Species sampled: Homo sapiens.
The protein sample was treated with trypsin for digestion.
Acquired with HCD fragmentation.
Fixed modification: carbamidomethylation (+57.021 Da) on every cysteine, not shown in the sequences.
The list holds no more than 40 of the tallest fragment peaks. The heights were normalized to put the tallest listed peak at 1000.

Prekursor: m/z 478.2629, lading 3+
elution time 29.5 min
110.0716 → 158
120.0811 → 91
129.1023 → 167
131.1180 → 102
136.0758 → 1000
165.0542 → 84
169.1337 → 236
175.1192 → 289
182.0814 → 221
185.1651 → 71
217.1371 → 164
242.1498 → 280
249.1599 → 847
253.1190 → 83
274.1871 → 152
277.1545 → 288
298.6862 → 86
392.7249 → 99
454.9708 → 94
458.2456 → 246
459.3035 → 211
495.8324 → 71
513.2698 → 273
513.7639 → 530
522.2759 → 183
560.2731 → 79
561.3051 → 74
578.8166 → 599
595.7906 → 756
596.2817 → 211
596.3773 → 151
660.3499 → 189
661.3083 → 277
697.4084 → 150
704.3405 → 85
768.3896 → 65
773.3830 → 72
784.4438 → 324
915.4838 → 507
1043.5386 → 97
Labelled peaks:
136.0758,imm Y
249.1599,a_2
578.8166,y_10(2+)
513.7639,y_9-17(2+)
915.4838,y_8
784.4438,y_7
175.1192,y_1
277.1545,b_2
242.1498,internal LQ
513.2698,y_9-18(2+)
458.2456,y_8(2+)
459.3035,y_4
660.3499,y_11(2+)
522.2759,y_9(2+)
110.0716,imm H
274.1871,y_2
697.4084,y_6
392.7249,y_7(2+)
1043.5386,y_9
298.6862,y_5(2+)
Possible peptides:
  LYLQMSTHGKVR | 99%
Mass error: +0.8 ppm; Matched intensity: 67%; Cleavages seen: 10 of 11; From protein: Cartilage acidic protein 1 (CRTAC1, Q9NQ79); Protein's organism: Homo sapiens